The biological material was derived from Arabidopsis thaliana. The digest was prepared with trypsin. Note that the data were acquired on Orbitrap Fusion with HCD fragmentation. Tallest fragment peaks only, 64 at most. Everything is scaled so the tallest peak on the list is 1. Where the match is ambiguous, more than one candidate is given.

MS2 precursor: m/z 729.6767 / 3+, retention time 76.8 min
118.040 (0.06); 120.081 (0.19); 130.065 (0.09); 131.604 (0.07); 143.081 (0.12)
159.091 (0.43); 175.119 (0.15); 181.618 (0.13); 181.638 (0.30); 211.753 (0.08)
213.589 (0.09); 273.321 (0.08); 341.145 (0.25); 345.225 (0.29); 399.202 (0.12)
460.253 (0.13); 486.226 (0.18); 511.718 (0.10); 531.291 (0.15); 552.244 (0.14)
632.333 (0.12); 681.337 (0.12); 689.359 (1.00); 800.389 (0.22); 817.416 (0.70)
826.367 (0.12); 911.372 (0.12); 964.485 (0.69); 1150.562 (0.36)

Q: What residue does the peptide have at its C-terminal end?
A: Arginine, symbol R.

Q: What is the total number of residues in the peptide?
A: It contains 20 residues.

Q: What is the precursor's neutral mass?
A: 2186.008 Da; that is (m/z − 1.00728) times 3.

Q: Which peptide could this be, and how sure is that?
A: AAQQSPENPNWFQGTADAVR
ID confidence: 99%

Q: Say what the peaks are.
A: 120.08 Imm-F | 143.08 b2 | 159.09 Imm-W | 175.12 y1 | 341.15 int(PEN) | 345.23 y3 | 399.20 b4 | 460.25 y4 | 486.23 b5 | 531.29 y5 | 552.24 int(PENPN) | 632.33 y6 | 681.34 y12 2+ | 689.36 y7 | 800.39 y8-NH3 | 817.42 y8 | 826.37 b8 | 964.49 y9 | 1150.56 y10

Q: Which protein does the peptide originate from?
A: Glucose-1-phosphate adenylyltransferase small subunit, chloroplastic (APS1, P55228), residues 175 to 194; number of other genes with the same peptide: 2.

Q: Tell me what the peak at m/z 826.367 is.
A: m/z 826.367, ion b8, the first 8 residues (AAQQSPEN), charge 1+.

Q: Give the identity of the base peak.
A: m/z 689.359: y7, the last 7 residues (GTADAVR), charge 1+.